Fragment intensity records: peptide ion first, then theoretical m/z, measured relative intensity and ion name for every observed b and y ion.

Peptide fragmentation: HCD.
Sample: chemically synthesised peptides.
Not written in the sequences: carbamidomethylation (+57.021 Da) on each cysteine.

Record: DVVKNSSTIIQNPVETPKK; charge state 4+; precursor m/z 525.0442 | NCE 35
147.11	939	y1
215.10	908	b2
275.21	212	y2
314.17	182	b3
372.26	878	y3
385.22	61	y10(3+)
399.74	878	y7(2+)
442.27	61	b4
456.76	272	y8(2+)
473.31	424	y4
520.79	303	y9(2+)
529.30	61	b10(2+)
556.31	91	b5
577.33	424	y10(2+)
593.33	30	b11(2+)
595.34	91	y16(3+)
602.35	878	y5
628.36	61	y17(3+)
633.87	151	y11(2+)
643.34	242	b6
650.35	91	b12(2+)
684.40	91	y12(2+)
701.42	212	y6
798.47	999	y7
831.42	212	b8
912.51	545	y8
944.50	91	b9
1040.57	151	y9
1153.66	61	y10

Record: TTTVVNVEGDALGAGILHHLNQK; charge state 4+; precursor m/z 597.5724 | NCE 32
147.11	60	y1
203.10	140	b2
275.17	60	y2
304.15	20	b3
388.71	20	y6(2+)
389.21	190	y3
403.22	180	b4
445.25	30	y7(2+)
502.30	200	y4
530.31	180	y9(2+)
565.83	140	y10(2+)
594.34	999	y11(2+)
616.33	200	b6
639.36	240	y5
650.88	350	y12(2+)
686.40	250	y13(2+)
715.40	130	b7
743.91	110	y14(2+)
772.42	639	y15(2+)
776.42	200	y6
836.94	250	y16(2+)
886.48	30	y17(2+)
889.50	190	y7
943.49	60	b19(2+)
1002.58	20	y8
1016.49	30	b10
1042.57	60	y20(2+)
1059.61	160	y9
1087.53	20	b11
1130.64	30	y10
1187.66	170	y11

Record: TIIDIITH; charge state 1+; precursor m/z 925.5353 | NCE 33
156.08	340	y1
215.14	410	b2
257.12	470	y2
328.22	110	b3
370.21	270	y3
443.25	999	b4
483.29	120	y4
556.33	360	b5
598.32	90	y5
669.42	50	b6
711.40	70	y6
770.47	50	b7

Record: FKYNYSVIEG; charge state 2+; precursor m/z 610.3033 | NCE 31
205.08	280	y2
276.17	120	b2
318.17	180	y3
402.19	40	b6(2+)
439.23	60	b3
553.28	60	b4
716.34	140	b5
803.37	240	b6
902.44	999	b7
1015.52	300	b8